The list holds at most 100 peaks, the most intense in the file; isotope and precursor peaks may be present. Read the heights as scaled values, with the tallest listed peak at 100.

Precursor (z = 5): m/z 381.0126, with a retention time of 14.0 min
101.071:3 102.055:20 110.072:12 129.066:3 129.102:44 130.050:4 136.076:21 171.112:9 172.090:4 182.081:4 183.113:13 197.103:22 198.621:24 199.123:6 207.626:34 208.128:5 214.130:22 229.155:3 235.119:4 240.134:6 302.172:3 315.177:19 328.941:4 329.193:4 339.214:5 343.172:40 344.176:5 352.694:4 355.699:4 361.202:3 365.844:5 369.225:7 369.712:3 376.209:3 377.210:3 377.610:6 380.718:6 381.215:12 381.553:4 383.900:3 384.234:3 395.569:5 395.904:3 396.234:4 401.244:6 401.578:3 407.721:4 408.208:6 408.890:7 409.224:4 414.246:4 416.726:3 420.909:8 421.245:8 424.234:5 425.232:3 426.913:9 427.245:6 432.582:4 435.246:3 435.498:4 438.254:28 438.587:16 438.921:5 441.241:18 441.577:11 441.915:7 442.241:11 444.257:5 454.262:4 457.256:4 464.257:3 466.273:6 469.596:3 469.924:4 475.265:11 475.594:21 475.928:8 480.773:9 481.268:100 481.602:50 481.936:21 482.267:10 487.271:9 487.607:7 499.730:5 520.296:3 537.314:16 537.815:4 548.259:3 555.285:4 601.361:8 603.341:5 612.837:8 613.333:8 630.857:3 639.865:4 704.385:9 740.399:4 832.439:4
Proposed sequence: GREVEEKIKQTHRKY
Confidence: 99%
Molecular formula: C82H137N27O25; Calculated monoisotopic mass: 1900.0279 Da; Share of listed intensity explained: 31%; Backbone bonds with an ion: 12 of 14; Source protein: Lon protease homolog, mitochondrial (LONP1, P36776); Location: 380-394; Measured neutral mass: 1900.027 Da; Order taken from the database: G1-R2, R13-K14
Ions assigned: {"182.081": "y_1", "466.273": "y_3", "603.341": "y_4", "302.172": "y_4(2+)", "704.385": "y_5", "352.694": "y_5(2+)", "832.439": "y_6", "416.726": "y_6(2+)", "480.773": "y_7(2+)", "537.314": "y_8(2+)", "601.361": "y_9(2+)", "401.244": "y_9(3+)", "444.257": "y_10(3+)", "487.271": "y_11(3+)", "520.296": "y_12(3+)", "214.130": "b_2", "343.172": "b_3", "172.090": "b_3(2+)", "407.721": "y_6-18(2+)", "408.208": "y_6-17(2+)", "197.103": "b_2-17", "424.234": "b_4-18", "315.177": "a_3", "377.610": "precursor-17(5+)", "101.071": "imm. Q", "102.055": "imm. E", "110.072": "imm. H", "136.076": "imm. Y", "344.176": "b_3+i", "401.578": "y_9(3+)+i", "487.607": "y_11(3+)+i", "537.815": "y_8(2+)+i"}

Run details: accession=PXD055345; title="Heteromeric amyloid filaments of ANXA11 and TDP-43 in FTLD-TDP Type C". Sample origin: Homo sapiens. Sample details: material: prefrontal cortex, sarkosyl-insoluble filament extract; clinical group: FTLD-TDP type C; extract: sarkosyl-insoluble, chymotrypsin digest; fraction: 3. Proteins were proteolysed with chymotrypsin. Peptides were fragmented with HCD and the spectra were recorded on Q Exactive Plus.